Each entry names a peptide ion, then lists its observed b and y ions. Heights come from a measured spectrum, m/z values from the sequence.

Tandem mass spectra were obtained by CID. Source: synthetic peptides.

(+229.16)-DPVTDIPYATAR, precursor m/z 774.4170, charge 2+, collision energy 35
-----
1) 345.197 Th / 519 (b(1))
2) 418.241 Th / 10 (y(4))
3) 442.250 Th / 20 (b(2))
4) 504.261 Th / 10 (y(9)^2+)
5) 541.318 Th / 50 (b(3))
6) 581.304 Th / 20 (y(5))
7) 642.366 Th / 30 (b(4))
8) 678.357 Th / 220 (y(6))
9) 757.393 Th / 969 (b(5))
10) 791.441 Th / 999 (y(7))
11) 870.477 Th / 250 (b(6))
12) 906.468 Th / 60 (y(8))
13) 1007.516 Th / 100 (y(9))
14) 1106.584 Th / 20 (y(10))
15) 1130.593 Th / 30 (b(8))
16) 1201.630 Th / 30 (b(9))
17) 1203.637 Th / 749 (y(11))
18) 1302.678 Th / 10 (b(10))
19) 1373.715 Th / 20 (b(11))
-----

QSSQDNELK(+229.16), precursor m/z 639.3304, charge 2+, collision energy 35
-----
1) 216.098 Th / 40 (b(2))
2) 303.130 Th / 20 (b(3))
3) 376.276 Th / 999 (y(1))
4) 424.240 Th / 10 (y(5)^2+)
5) 488.269 Th / 110 (y(6)^2+)
6) 489.360 Th / 709 (y(2))
7) 531.785 Th / 210 (y(7)^2+)
8) 546.215 Th / 140 (b(5))
9) 575.301 Th / 140 (y(8)^2+)
10) 618.402 Th / 460 (y(3))
11) 660.258 Th / 10 (b(6))
12) 732.445 Th / 300 (y(4))
13) 789.301 Th / 40 (b(7))
14) 847.472 Th / 210 (y(5))
15) 902.385 Th / 90 (b(8))
16) 975.531 Th / 70 (y(6))
17) 1062.563 Th / 90 (y(7))
-----

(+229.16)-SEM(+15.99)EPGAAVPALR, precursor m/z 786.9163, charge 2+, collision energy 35
-----
1) 446.245 Th / 166 (b(2))
2) 456.293 Th / 333 (y(4))
3) 722.323 Th / 500 (b(4))
4) 851.510 Th / 999 (y(9))
5) 1117.540 Th / 333 (b(9))
-----

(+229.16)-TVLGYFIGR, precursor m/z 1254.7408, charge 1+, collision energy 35
-----
1) 430.286 Th / 140 (b(2))
2) 492.293 Th / 20 (y(4))
3) 543.370 Th / 190 (b(3))
4) 600.392 Th / 300 (b(4))
5) 655.356 Th / 20 (y(5))
6) 712.378 Th / 70 (y(6))
7) 763.455 Th / 659 (b(5))
8) 825.462 Th / 50 (y(7))
9) 910.524 Th / 999 (b(6))
10) 924.530 Th / 70 (y(8))
11) 1023.608 Th / 689 (b(7))
12) 1080.629 Th / 509 (b(8))
-----

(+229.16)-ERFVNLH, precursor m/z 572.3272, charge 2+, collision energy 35
-----
1) 269.161 Th / 80 (y(2))
2) 359.213 Th / 160 (b(1))
3) 381.229 Th / 50 (b(4)^2+)
4) 383.204 Th / 50 (y(3))
5) 438.250 Th / 539 (b(5)^2+)
6) 482.272 Th / 60 (y(4))
7) 494.793 Th / 509 (b(6)^2+)
8) 515.314 Th / 420 (b(2))
9) 629.341 Th / 60 (y(5))
10) 662.382 Th / 40 (b(3))
11) 761.451 Th / 120 (b(4))
12) 785.442 Th / 150 (y(6))
13) 875.494 Th / 290 (b(5))
14) 988.578 Th / 999 (b(6))
-----

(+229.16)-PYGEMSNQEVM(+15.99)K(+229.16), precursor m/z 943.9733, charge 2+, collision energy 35
-----
1) 376.276 Th / 500 (y(1))
2) 676.350 Th / 999 (b(4))
3) 807.391 Th / 500 (b(5))
4) 894.423 Th / 500 (b(6))
5) 1265.567 Th / 999 (b(9))
6) 1364.635 Th / 500 (b(10))
-----

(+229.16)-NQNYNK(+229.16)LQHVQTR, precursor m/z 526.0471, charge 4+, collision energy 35
-----
1) 175.119 Th / 100 (y(1))
2) 252.150 Th / 20 (y(4)^2+)
3) 256.809 Th / 20 (y(6)^3+)
4) 276.167 Th / 60 (y(2))
5) 320.680 Th / 220 (y(5)^2+)
6) 344.213 Th / 150 (b(1))
7) 384.709 Th / 10 (y(6)^2+)
8) 404.225 Th / 519 (y(3))
9) 413.589 Th / 150 (y(8)^3+)
10) 441.251 Th / 80 (y(7)^2+)
11) 451.604 Th / 90 (y(9)^3+)
12) 472.272 Th / 829 (b(2))
13) 503.294 Th / 699 (y(4))
14) 505.958 Th / 240 (y(10)^3+)
15) 533.632 Th / 150 (b(9)^3+)
16) 543.972 Th / 40 (y(11)^3+)
17) 566.654 Th / 300 (b(10)^3+)
18) 586.315 Th / 380 (b(3))
19) 609.341 Th / 130 (b(11)^3+)
20) 610.843 Th / 999 (b(6)^2+)
21) 619.880 Th / 450 (y(8)^2+)
22) 640.353 Th / 709 (y(5))
23) 643.023 Th / 170 (b(12)^3+)
24) 667.385 Th / 509 (b(7)^2+)
25) 676.902 Th / 340 (y(9)^2+)
26) 731.414 Th / 410 (b(8)^2+)
27) 749.378 Th / 70 (b(4))
28) 758.433 Th / 90 (y(10)^2+)
29) 768.411 Th / 220 (y(6))
30) 799.944 Th / 50 (b(9)^2+)
31) 815.455 Th / 10 (y(11)^2+)
32) 849.478 Th / 20 (b(10)^2+)
33) 863.421 Th / 60 (b(5))
34) 881.495 Th / 60 (y(7))
-----

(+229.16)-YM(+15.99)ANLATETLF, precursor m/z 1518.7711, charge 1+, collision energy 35
-----
1) 540.269 Th / 30 (b(2))
2) 611.306 Th / 40 (b(3))
3) 681.345 Th / 10 (y(6))
4) 725.349 Th / 110 (b(4))
5) 838.433 Th / 280 (b(5))
6) 908.472 Th / 20 (y(8))
7) 909.470 Th / 420 (b(6))
8) 979.509 Th / 10 (y(9))
9) 1010.518 Th / 270 (b(7))
10) 1126.545 Th / 20 (y(10))
11) 1139.560 Th / 649 (b(8))
12) 1240.608 Th / 759 (b(9))
13) 1353.692 Th / 999 (b(10))
-----

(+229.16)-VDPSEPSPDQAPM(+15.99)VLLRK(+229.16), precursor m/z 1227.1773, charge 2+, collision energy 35
-----
1) 376.276 Th / 10 (y(1))
2) 444.266 Th / 300 (b(2))
3) 628.350 Th / 20 (b(4))
4) 757.393 Th / 130 (b(5))
5) 758.545 Th / 50 (y(4))
6) 848.984 Th / 50 (y(13)^2+)
7) 941.478 Th / 10 (b(7))
8) 1004.649 Th / 20 (y(6))
9) 1005.548 Th / 999 (y(16)^2+)
10) 1063.062 Th / 30 (y(17)^2+)
11) 1101.702 Th / 30 (y(7))
12) 1153.557 Th / 290 (b(9))
13) 1172.739 Th / 20 (y(8))
14) 1281.616 Th / 30 (b(10))
15) 1300.797 Th / 190 (y(9))
16) 1352.653 Th / 30 (b(11))
17) 1512.877 Th / 30 (y(11))
18) 1696.962 Th / 170 (y(13))
19) 1808.894 Th / 10 (b(15))
-----